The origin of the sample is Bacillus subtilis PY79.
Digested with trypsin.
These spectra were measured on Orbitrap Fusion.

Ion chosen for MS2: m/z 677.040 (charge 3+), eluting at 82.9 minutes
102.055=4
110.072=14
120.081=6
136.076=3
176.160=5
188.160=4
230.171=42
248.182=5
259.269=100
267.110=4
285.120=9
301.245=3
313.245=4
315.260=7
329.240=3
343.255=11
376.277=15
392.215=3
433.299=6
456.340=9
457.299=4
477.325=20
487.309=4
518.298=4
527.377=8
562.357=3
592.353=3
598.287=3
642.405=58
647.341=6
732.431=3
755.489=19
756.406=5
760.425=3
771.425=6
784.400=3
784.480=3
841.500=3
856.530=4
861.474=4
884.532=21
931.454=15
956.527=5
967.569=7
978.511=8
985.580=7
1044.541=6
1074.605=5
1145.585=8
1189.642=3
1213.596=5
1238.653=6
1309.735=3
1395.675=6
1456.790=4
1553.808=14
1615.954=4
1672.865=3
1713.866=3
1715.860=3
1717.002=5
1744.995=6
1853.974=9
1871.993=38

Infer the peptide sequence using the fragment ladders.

Charge 3+ and m/z 677.040 put the neutral mass of the precursor at 2028.098 Da.

Beginning at water plus a proton (19.018), read the y ions from the C-terminus:
y2 285.120: +266.102 = possibly E + H (order not shown)
y4 771.425: +486.305 = possibly E + K(+229.16) (order not shown)
y5 931.454: +160.029 = C(+57.02)
y6 1044.541: +113.087 = L/I
y7 1145.585: +101.044 = T
Remainder from the last y ion to MH+: 883.52 = a gap that this step does not resolve

b-ion ladder, read starting at the N-terminus, from a single proton (1.007):
b1 343.255: +342.248 = L/I with the terminal +229.16
b2 456.340: +113.085 = L/I
b3 527.377: +71.037 = A
b4 642.405: +115.028 = D
b5 755.489: +113.084 = L/I
b6 884.532: +129.043 = E
b7 985.580: +101.048 = T
b ion 1615.954: +630.374 = a gap that this step does not resolve
b ion 1744.995: +129.041 = E
From the final b ion to the whole peptide (MH+ minus water): 266.10 = possibly E + H (order not shown)

The complement of y 771.425 lies 357.27 from b 1615.954: K(+229.16)

Sequence with mass gaps: [TMT6plex]-LLADLETLC[Carbamidomethyl]K[TMT6plex]E[266.102 Da]. L = Leu or Ile.

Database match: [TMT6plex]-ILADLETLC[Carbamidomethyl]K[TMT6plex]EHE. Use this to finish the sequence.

266.102 Da is HE, whose residues add up to 266.102.
Peptide mass: 2028.097 Da (calculated).

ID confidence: 0.99
Peak labels: Imm-E 102.055 | Imm-H 110.072 | tag ion 230.171 | y2-H2O 267.110 | y2 285.120 | a1 315.260 | b1 343.255 | b2 456.340 | b3 527.377 | b4 642.405 | internal C[Carbamidomethyl]K[TMT6plex]E 647.341 | internal TLC[Carbamidomethyl]K[TMT6plex] 732.431 | b5 755.489 | internal LC[Carbamidomethyl]K[TMT6plex]E 760.425 | y4 771.425 | internal C[Carbamidomethyl]K[TMT6plex]EH 784.400 | b6 884.532 | y5 931.454 | b7-H2O 967.569 | b7 985.580 | y6 1044.541 | y7 1145.585 | b10 1615.954 | a11 1717.002 | b11 1744.995